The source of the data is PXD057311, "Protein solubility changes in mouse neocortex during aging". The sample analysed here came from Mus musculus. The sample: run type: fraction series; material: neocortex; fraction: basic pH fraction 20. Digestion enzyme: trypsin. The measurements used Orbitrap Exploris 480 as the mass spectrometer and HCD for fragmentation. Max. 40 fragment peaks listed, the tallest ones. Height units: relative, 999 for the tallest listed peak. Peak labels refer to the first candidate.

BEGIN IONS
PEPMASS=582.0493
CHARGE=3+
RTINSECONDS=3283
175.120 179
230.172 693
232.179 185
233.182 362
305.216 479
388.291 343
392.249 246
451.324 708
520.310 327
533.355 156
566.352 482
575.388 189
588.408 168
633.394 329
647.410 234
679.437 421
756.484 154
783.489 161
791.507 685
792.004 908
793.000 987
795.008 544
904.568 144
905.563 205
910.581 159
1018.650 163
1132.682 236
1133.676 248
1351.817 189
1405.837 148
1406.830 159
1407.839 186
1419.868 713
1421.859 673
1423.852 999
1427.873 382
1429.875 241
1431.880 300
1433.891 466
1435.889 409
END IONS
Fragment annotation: 305.216 intact tag | 392.249 b1 | 451.324 y1 | 520.310 b2 | 533.355 b4^2 | 566.352 y2 | 633.394 b3 | 647.410 b6^2 | 679.437 y3
Call: [+304.2071]-SQLK[+304.2071]IDK[+304.2071]
Assignment confidence: 99%
PTMs: a TMTpro tag on the N-terminus, a TMTpro tag on K4 and a TMTpro tag on K7; Mass error: +10.6 ppm; Share of listed intensity explained: 23%; Bond coverage: 6 of 6; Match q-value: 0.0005; Protein match: Cytochrome b-c1 complex subunit 2, mitochondrial (Uqcrc2, Q9DB77); Measured neutral mass: 1743.126 Da